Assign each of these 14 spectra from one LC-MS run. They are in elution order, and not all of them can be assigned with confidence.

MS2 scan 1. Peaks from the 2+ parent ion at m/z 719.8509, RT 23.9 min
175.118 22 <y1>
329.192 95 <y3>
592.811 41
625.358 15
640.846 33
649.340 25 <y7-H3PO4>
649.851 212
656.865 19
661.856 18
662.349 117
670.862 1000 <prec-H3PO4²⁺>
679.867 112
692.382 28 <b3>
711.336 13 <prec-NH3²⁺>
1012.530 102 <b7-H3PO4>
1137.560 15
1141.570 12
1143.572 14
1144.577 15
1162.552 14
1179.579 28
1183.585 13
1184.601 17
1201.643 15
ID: (tmtpro)-AC(cam)RPPGS(ph)PGR
Confidence in the match: 0.90
Modified residues: a TMTpro tag on the N-terminus, carbamidomethylation on C2 and phosphorylation on S7 | Theoretical neutral mass: 1437.6873 Da | Measured neutral mass: 1437.687 Da

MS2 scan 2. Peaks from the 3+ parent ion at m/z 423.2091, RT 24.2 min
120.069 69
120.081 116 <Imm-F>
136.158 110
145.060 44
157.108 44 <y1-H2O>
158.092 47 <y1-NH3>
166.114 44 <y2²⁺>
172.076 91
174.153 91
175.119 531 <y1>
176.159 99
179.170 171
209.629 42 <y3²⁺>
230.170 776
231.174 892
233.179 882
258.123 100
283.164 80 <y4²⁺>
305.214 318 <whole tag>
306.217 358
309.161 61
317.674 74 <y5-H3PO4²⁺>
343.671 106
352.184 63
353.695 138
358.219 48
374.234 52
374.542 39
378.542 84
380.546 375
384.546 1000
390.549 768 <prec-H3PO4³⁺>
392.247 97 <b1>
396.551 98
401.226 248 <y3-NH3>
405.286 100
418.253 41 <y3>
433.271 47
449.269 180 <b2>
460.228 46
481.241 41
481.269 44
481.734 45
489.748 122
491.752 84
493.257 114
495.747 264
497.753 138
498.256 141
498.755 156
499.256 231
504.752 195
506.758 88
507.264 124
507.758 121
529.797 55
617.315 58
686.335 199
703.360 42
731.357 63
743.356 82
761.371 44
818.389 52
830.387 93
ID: (tmtpro)-SGSS(ph)FSRR
Confidence in the match: 0.75
Close rivals: (tmtpro)-SGS(ph)SFSRR (0.20)
Too few site-determining ions to place the modification firmly.
Measured neutral mass: 1266.605 Da

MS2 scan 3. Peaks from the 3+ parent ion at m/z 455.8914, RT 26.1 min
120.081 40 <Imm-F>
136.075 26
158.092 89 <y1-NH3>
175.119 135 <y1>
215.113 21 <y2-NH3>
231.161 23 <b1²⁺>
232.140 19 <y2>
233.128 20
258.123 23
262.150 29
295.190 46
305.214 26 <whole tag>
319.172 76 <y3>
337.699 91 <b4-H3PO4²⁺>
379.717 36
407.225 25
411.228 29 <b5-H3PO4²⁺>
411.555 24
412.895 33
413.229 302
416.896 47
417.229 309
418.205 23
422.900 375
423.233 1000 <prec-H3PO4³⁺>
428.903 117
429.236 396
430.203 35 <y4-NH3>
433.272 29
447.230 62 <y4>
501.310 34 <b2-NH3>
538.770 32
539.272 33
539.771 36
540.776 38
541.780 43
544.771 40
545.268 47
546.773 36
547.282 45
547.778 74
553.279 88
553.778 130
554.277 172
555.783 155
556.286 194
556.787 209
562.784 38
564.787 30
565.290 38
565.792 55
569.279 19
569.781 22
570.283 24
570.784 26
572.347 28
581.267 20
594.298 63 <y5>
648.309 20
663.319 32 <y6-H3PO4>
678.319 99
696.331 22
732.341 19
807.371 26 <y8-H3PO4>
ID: (tmtpro)-RGSS(ph)FQSGR
Confidence in the match: 0.85
Close rivals: (tmtpro)-RGS(ph)SFQSGR (0.15)
Too few site-determining ions to place the modification firmly.
Modified residues: a TMTpro tag on the N-terminus and phosphorylation on S4 | Theoretical neutral mass: 1364.6523 Da | Measured neutral mass: 1364.652 Da

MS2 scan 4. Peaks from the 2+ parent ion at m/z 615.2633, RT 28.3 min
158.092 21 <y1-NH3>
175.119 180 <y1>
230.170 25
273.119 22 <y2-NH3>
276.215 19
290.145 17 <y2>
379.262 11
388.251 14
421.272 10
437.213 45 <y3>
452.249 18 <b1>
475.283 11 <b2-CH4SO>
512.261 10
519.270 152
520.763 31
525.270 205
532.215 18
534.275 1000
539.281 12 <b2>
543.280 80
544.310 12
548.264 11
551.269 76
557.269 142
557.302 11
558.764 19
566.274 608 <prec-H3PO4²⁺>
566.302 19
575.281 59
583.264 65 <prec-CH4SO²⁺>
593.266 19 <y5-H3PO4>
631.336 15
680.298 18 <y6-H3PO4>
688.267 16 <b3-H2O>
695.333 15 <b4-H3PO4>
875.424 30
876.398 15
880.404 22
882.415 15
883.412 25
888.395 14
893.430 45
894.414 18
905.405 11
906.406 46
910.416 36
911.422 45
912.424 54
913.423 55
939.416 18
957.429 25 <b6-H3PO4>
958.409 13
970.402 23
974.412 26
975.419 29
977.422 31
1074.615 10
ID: (tmtpro)-M(ox)SS(ph)SFDR
Confidence in the match: 0.65
Close rivals: (tmtpro)-M(ox)SSS(ph)FDR (0.30)
Too few site-determining ions to place the modification firmly.
Measured neutral mass: 1228.512 Da

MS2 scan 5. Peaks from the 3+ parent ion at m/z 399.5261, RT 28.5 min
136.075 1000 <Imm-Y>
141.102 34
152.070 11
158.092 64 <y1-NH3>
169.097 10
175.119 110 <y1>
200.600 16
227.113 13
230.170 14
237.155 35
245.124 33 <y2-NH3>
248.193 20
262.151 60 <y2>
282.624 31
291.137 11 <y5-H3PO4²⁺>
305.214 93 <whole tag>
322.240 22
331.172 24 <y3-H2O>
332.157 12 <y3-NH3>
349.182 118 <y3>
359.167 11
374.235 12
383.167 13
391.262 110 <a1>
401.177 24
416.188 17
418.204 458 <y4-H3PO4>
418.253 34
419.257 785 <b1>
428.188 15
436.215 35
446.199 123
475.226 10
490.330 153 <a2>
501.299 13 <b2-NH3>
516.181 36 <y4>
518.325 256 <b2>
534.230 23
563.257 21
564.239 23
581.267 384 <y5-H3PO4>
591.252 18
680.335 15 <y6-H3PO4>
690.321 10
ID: (tmtpro)-NVYS(ph)SSR
Confidence in the match: 0.99
Modified residues: a TMTpro tag on the N-terminus and phosphorylation on S4 | Theoretical neutral mass: 1195.5559 Da | Measured neutral mass: 1195.556 Da

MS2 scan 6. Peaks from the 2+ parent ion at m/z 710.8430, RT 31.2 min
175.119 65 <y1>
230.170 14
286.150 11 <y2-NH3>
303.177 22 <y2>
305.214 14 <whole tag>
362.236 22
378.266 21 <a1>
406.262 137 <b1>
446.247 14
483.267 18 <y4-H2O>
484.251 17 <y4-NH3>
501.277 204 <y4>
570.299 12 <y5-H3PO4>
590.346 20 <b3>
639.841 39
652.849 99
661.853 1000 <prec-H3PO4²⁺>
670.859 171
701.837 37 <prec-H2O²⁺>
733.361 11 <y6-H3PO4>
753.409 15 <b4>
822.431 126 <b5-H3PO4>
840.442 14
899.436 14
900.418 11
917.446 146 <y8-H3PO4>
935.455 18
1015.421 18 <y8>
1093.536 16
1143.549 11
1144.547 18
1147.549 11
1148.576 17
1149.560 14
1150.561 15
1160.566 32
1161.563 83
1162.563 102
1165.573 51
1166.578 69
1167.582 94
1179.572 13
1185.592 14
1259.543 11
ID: (tmtpro)-TPSYS(ph)PTQR
Confidence in the match: 0.99
Modified residues: a TMTpro tag on the N-terminus and phosphorylation on S5 | Theoretical neutral mass: 1419.6720 Da | Measured neutral mass: 1419.671 Da

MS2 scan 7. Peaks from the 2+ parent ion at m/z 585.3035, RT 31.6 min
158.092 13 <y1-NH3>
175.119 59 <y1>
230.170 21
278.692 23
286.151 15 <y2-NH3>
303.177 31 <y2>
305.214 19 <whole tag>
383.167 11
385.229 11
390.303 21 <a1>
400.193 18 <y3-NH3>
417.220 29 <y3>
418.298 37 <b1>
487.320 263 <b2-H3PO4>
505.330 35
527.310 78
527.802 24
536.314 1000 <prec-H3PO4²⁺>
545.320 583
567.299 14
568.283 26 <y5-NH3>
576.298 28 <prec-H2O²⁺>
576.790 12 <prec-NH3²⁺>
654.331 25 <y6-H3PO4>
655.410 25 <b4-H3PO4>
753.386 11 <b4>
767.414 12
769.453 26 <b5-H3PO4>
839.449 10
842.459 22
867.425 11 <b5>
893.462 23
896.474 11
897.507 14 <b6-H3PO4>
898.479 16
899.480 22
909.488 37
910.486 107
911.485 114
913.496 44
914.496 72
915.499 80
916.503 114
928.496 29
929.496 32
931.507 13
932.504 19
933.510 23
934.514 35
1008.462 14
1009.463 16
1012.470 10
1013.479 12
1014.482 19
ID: (tmtpro)-LS(ph)PANQR
Confidence in the match: 0.99
Modified residues: a TMTpro tag on the N-terminus and phosphorylation on S2 | Theoretical neutral mass: 1168.5926 Da | Measured neutral mass: 1168.592 Da

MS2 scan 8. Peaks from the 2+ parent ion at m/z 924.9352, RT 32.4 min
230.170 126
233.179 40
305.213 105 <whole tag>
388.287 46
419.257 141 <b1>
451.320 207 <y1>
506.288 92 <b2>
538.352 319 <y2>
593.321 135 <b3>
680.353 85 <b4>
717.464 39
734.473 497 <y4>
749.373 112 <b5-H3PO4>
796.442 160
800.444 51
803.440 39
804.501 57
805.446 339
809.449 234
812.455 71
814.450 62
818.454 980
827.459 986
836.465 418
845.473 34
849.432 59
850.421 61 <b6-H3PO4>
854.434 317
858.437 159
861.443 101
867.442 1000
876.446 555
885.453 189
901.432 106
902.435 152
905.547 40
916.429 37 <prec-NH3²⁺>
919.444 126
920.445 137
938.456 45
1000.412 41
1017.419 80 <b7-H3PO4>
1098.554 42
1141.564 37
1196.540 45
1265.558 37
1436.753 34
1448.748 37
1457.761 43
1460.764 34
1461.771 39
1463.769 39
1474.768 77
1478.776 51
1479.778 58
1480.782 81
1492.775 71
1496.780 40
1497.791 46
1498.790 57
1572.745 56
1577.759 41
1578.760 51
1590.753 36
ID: (tmtpro)-NSSSS(ph)TS(ph)PVSK(tmtpro)
Confidence in the match: 0.80
Close rivals: (tmtpro)-NSSSST(ph)S(ph)PVSK(tmtpro) (0.15)
Too few site-determining ions to place the modification firmly.
Measured neutral mass: 1847.856 Da

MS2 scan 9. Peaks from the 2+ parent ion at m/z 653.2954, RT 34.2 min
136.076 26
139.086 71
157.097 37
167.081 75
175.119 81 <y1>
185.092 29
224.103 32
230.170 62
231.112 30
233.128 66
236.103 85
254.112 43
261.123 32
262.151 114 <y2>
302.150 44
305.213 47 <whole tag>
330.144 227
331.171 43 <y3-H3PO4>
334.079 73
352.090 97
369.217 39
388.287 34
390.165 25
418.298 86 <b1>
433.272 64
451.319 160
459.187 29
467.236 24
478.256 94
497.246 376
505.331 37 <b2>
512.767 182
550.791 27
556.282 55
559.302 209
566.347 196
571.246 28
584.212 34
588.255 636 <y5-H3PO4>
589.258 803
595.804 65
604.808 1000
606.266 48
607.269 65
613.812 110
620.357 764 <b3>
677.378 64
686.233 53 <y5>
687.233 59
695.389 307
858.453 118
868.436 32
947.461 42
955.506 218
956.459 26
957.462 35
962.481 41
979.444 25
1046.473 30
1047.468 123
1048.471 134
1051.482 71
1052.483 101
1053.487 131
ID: (tmtpro)-LSDPC(cam)S(ph)SR
Confidence in the match: 0.95
Modified residues: a TMTpro tag on the N-terminus, carbamidomethylation on C5 and phosphorylation on S6 | Theoretical neutral mass: 1304.5757 Da | Measured neutral mass: 1304.576 Da

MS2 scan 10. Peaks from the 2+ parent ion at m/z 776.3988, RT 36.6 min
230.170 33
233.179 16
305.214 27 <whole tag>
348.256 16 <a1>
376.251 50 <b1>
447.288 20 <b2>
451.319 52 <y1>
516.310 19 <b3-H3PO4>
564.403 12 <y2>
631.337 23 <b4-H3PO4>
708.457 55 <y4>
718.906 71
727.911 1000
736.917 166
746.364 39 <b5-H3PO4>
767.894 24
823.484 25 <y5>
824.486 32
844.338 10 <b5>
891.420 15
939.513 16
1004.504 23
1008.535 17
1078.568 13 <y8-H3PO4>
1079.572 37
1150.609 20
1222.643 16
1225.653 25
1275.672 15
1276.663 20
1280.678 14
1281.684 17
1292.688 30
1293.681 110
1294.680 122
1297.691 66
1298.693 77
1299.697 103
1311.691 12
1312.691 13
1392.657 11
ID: (tmtpro)-AAS(ph)DDGSLK(tmtpro)
Confidence in the match: 0.90
Modified residues: a TMTpro tag on the N-terminus, phosphorylation on S3 and a TMTpro tag on K9 | Theoretical neutral mass: 1550.7838 Da | Measured neutral mass: 1550.783 Da

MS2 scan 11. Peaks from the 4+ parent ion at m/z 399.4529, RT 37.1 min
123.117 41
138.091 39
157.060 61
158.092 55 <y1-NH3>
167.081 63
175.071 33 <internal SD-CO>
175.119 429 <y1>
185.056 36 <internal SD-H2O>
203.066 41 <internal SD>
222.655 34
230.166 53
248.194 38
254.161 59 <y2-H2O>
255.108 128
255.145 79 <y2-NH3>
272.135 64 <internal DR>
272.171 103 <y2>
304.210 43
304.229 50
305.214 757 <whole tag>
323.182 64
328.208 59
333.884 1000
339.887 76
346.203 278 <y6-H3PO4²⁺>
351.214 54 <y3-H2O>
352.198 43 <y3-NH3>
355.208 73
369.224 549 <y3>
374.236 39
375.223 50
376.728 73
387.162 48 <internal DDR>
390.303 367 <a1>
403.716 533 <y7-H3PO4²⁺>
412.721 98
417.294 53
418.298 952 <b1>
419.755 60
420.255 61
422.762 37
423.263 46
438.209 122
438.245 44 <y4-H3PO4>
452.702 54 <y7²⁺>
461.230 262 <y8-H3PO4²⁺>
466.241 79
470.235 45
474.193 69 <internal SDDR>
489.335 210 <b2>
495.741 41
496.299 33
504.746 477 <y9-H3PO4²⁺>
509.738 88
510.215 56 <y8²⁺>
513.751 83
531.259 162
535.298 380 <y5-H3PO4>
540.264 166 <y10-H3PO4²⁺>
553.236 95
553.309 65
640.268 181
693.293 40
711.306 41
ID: (tmtpro)-LASDDRPS(ph)PPR
Confidence in the match: 0.90
Close rivals: (tmtpro)-LAS(ph)DDRPSPPR (0.10)
Too few site-determining ions to place the modification firmly.
Modified residues: a TMTpro tag on the N-terminus and phosphorylation on S8 | Theoretical neutral mass: 1593.7837 Da | Measured neutral mass: 1593.782 Da

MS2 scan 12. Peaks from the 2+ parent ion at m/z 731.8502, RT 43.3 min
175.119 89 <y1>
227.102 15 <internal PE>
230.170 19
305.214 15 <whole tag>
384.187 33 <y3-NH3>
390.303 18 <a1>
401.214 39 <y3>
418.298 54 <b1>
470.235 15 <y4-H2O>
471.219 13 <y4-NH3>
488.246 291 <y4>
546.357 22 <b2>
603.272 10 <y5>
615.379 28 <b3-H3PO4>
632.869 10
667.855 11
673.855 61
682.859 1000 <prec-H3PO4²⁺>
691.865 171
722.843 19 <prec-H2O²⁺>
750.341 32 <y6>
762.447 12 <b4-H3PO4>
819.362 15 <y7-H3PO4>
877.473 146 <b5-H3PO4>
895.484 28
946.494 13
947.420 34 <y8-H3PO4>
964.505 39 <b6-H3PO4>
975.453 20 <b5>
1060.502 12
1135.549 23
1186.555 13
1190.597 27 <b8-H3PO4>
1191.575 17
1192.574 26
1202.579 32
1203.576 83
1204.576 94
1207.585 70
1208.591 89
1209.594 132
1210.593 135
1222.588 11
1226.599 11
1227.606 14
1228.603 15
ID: (tmtpro)-LQS(ph)FDSPER
Confidence in the match: 0.99
Modified residues: a TMTpro tag on the N-terminus and phosphorylation on S3 | Theoretical neutral mass: 1461.6826 Da | Measured neutral mass: 1461.686 Da

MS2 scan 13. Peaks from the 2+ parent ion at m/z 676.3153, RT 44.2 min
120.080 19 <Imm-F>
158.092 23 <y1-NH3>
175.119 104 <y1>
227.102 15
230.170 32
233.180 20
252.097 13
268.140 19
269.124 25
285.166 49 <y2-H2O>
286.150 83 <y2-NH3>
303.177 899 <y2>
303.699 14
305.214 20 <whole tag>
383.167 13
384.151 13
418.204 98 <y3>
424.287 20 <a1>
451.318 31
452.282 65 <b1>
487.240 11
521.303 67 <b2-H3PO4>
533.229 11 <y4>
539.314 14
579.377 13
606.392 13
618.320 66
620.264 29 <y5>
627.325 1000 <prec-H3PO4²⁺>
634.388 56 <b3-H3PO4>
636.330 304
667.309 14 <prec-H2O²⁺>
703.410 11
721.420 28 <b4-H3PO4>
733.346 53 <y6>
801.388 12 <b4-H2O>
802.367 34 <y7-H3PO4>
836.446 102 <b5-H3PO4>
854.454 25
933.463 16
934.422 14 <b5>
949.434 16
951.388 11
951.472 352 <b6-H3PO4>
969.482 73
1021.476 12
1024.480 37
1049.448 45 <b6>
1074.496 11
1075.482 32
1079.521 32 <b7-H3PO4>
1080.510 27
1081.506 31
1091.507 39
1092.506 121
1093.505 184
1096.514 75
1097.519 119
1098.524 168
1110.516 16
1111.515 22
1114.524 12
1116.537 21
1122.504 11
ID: (tmtpro)-FS(ph)LSDDQR
Confidence in the match: 0.99
Modified residues: a TMTpro tag on the N-terminus and phosphorylation on S2 | Theoretical neutral mass: 1350.6142 Da | Measured neutral mass: 1350.616 Da

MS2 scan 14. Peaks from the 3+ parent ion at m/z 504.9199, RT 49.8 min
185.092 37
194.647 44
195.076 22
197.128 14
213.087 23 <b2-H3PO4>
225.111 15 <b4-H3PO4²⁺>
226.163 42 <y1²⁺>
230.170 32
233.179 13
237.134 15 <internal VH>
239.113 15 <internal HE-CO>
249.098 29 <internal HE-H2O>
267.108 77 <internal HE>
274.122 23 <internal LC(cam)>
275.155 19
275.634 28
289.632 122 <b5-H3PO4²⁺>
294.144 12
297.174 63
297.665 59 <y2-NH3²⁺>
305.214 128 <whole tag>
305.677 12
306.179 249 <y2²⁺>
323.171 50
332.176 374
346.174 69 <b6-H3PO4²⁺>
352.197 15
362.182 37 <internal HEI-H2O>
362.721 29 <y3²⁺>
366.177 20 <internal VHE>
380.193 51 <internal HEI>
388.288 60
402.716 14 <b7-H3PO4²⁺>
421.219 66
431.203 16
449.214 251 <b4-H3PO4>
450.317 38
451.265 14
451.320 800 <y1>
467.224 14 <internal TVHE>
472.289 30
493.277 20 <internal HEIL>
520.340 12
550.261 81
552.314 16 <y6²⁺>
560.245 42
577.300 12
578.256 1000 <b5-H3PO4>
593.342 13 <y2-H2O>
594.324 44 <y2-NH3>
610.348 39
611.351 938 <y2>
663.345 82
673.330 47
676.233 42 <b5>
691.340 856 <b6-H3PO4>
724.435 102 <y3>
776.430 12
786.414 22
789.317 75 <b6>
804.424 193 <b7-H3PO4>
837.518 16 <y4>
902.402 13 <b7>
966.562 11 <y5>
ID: (ac)-S(ph)TVHEILC(cam)K(tmtpro)
Confidence in the match: 0.85
Close rivals: (ac)-ST(ph)VHEILC(cam)K(tmtpro) (0.10)
Too few site-determining ions to place the modification firmly.
Modified residues: acetylation on the N-terminus, phosphorylation on S1, carbamidomethylation on C8 and a TMTpro tag on K9 | Theoretical neutral mass: 1511.7380 Da | Measured neutral mass: 1511.738 Da

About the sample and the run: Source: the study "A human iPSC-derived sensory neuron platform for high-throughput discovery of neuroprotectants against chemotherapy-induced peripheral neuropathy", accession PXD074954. Taxon: Homo sapiens. SDS lysis, reduction/alkylation, methanol/chloroform precipitation, Lys-C/trypsin digestion, Fe-NTA phosphopeptide enrichment, TMTpro 18plex labelling, high-pH reversed-phase fractionation into 24 fractions, LC-MS/MS on Orbitrap Ascend. Sample conditions: run type: fraction series; extract: Fe-NTA phosphopeptide enrichment; fraction: 23. Enzyme: trypsin. Recorded with HCD fragmentation (instrument: Orbitrap Ascend).